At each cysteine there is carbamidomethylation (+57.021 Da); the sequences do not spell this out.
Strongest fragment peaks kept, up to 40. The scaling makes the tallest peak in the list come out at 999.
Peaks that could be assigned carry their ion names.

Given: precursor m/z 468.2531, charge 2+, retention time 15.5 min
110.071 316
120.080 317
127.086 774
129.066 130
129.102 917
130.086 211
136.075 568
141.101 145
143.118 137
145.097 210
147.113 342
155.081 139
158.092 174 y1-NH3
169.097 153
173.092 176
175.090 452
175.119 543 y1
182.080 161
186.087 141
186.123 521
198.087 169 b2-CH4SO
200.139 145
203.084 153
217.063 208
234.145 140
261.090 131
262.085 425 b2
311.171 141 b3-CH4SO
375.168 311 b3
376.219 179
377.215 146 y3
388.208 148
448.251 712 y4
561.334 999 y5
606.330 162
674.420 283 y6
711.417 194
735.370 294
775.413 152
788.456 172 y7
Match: M[Oxidation]NIIATTR
Confidence in the match: very high
Close rivals: none close
Mods: oxidation on M1
Theoretical neutral mass: 934.4906 Da
Bond coverage: 6 of 7
Observed mass: 934.492 Da
Order not fixed by the main ion series: none

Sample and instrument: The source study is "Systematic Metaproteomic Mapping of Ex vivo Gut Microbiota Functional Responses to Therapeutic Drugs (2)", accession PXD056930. Proteins were proteolysed with trypsin. MS instrument: Orbitrap Exploris 480 | fragmentation: HCD.